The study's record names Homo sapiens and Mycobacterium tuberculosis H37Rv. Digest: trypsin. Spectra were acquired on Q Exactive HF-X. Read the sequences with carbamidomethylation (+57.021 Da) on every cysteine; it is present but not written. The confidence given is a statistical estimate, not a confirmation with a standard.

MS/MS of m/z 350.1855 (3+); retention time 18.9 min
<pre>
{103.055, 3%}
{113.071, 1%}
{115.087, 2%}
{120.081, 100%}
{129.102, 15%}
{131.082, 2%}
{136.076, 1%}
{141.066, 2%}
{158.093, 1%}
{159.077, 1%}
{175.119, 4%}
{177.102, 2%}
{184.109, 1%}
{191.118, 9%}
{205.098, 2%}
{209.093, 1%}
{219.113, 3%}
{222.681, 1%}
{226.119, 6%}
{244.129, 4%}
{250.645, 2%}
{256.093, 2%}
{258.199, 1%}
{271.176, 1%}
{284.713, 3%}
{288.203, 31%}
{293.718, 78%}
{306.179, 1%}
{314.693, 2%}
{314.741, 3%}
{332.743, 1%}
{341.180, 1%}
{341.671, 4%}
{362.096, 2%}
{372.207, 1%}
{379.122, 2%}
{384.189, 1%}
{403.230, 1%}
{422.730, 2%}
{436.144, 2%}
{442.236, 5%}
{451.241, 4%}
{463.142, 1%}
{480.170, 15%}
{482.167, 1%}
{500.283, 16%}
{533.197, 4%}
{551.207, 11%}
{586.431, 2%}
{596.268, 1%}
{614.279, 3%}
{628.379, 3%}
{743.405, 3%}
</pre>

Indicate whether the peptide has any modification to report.
The answer is no.

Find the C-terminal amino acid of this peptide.
Arginine, R.

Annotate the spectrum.
175.119 y1 +R | 288.203 y2 +L | 403.230 y3 +D | 500.283 y4 +P | 250.645 y4^2+ | 628.379 y5 +K | 314.693 y5^2+ | 743.405 y6 +D | 372.207 y6^2+ | 422.730 y7^2+ +T | 451.241 y8^2+ +G | 205.098 b2 +FG | 158.093 y1-NH3 | 271.176 y2-NH3 | 306.179 y5-NH3^2+ | 442.236 y8-H2O^2+ | 177.102 a2 | 131.082 internal GT-CO | 141.066 internal GT-H2O | 159.077 internal GT | 244.129 internal DK | 341.180 internal DKP | 120.081 immonium F

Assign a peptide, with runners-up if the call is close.
FGTDKPDLR (almost certain)

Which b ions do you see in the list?
b2.

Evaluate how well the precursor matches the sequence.
The m/z calculates to 350.1856, so the error is -0.2 ppm.